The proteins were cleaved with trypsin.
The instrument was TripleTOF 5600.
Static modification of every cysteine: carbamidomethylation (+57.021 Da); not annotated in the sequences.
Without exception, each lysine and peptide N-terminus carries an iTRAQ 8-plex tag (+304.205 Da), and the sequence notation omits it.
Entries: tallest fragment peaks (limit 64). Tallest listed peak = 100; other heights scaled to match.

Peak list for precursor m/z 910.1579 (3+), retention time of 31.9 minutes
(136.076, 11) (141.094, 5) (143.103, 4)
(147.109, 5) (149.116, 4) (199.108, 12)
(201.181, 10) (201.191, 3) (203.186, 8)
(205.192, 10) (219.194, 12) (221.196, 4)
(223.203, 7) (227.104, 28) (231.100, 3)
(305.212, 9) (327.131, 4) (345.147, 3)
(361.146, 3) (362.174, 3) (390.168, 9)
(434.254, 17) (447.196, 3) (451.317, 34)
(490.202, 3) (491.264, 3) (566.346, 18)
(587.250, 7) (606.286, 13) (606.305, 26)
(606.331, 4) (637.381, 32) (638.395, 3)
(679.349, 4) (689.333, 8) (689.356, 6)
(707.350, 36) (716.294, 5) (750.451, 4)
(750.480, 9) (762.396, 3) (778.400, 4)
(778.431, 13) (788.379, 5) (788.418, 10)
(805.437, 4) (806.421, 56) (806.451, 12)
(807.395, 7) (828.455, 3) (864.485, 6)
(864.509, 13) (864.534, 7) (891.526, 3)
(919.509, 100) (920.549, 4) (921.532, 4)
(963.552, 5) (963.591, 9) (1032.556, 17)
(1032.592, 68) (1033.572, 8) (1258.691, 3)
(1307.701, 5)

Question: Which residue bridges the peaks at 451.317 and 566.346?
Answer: Gap of 115.029 observed, consistent with residue mass 115.027 for aspartate (D).

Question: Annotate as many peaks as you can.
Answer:
919.509,b6
1032.592,b7
806.421,b5
707.350,b4
451.317,y1
637.381,y3
227.104,internal PE
606.305,b3
566.346,y2
434.254,b1
864.509,y5
778.431,a5
199.108,internal PE-28
136.076,imm Y
788.418,b5-18
963.591,y6
390.168,internal PEY
305.212,tag ion
750.480,y4
689.333,b4-18
1307.701,y10
231.100,internal TE
1258.691,b9

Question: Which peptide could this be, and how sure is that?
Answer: {"EGDTVLLPEYGGTEVNLADK": "99%"}

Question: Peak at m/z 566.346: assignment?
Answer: The peak at m/z 566.346 is the ion y2, which here means the last 2 residues (DK), charge 1+.